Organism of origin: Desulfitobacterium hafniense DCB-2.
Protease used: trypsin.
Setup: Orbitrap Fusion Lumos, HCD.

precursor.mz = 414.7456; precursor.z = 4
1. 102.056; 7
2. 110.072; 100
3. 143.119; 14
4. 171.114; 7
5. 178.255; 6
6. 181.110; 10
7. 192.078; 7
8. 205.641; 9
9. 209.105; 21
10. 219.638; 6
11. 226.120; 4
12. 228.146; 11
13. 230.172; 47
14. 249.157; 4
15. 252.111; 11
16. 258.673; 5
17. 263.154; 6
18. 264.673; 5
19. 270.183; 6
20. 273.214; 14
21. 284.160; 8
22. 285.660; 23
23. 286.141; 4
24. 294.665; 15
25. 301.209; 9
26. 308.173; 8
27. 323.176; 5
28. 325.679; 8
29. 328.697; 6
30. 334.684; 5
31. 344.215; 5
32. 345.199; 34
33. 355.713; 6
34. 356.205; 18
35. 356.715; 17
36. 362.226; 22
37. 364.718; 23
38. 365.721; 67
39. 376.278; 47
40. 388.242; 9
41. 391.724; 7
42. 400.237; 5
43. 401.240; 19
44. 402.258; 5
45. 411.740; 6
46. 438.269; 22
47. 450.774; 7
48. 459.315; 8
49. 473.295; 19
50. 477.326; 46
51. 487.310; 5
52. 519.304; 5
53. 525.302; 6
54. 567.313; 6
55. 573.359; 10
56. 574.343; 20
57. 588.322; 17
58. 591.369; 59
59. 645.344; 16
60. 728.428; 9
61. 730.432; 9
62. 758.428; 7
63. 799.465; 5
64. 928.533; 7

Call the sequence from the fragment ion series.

The 4+ precursor at m/z 414.7456 corresponds to a neutral mass of 1654.953 Da.

y ions in order from the C-terminus, measured from water plus a proton (19.018):
y1 376.278: +357.260 = K(+229.16)
y2 477.326: +101.048 = T
y3 591.369: +114.043 = N
y4 728.428: +137.059 = H
y5 799.465: +71.037 = A
Interval from the last y ion to the full peptide (MH+): 856.50 = residues left unassigned

Here is the b series, read from the N-terminus and starting from a proton (1.007):
b2 473.295: +472.288 = a gap that fits D + K(+229.16) (order open)
b3 588.322: +115.027 = D
b4 645.344: +57.022 = G
b5 758.428: +113.084 = L/I
b7 928.533: +170.105 = a gap that fits A + V, or G + L/I (order open)

b 758.428 plus y 799.465 differs from the neutral mass plus two protons by 99.07 = V

These singly charged ions give only part of the sequence: (472.288 Da)DGLVAHNTK[+229.1629]. L stands for leucine or isoleucine, which have the same mass.

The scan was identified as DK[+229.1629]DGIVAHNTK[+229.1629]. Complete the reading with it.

472.288: DK[+229.1629], 472.285 by calculation
Calculated mass 1654.941 Da; observed 1654.953 Da.

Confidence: 99%
Peak assignments:
110.072	imm. H
143.119	internal GI-CO
171.114	internal GI
181.110	internal AH-CO
209.105	internal AH
228.146	b2-H2O++
230.172	whole tag
252.111	internal HN
270.183	internal GIV
285.660	b3-H2O++
286.141	internal DGI
294.665	b3++
308.173	internal VAH
323.176	b4++
355.713	y4-H2O++
356.205	y4-NH3++
364.718	y4++
376.278	y1
391.724	y5-NH3++
400.237	y5++
459.315	y2-H2O
473.295	b2
477.326	y2
573.359	y3-H2O
574.343	y3-NH3
588.322	b3
591.369	y3
645.344	b4
728.428	y4
730.432	a5
758.428	b5
799.465	y5
928.533	b7